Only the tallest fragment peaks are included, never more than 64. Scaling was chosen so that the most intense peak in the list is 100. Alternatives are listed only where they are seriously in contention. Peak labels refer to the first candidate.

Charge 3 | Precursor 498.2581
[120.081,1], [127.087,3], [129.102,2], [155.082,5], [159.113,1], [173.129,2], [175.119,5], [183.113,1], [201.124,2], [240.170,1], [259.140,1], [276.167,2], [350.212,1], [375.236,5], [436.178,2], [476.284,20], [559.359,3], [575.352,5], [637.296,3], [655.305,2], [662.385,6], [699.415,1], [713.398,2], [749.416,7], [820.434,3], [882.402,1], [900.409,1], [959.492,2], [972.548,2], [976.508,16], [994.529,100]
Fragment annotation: y1 +R 175.119; y2 +T 276.167; y3 +V 375.236; y4 +T 476.284; y5 +V 575.352; y6 +S 662.385; y7 +S 749.416; b2 +GP 155.082; y2-NH3 259.140; y10-H2O 976.508; b8-H2O 655.305; b11-H2O 900.409; a2 127.087; a3 240.170; IS-CO internal 173.129; IS-H2O internal 183.113; IS internal 201.124
Peptide call: GPISSGSSASSVTVTR
Match confidence: 99%
Also possible: none
Molecular formula: C60H105N19O25; Mass error: -0.3 ppm; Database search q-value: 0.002; Protein: Prelamin-A/C (LMNA, P02545); Position in protein: 609-624

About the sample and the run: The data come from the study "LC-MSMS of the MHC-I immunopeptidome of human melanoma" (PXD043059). The specimen is from Homo sapiens. Sample details: extract: MHC class I immunoprecipitated peptides. Enzyme: none (no digestion step). Run on orbitrap.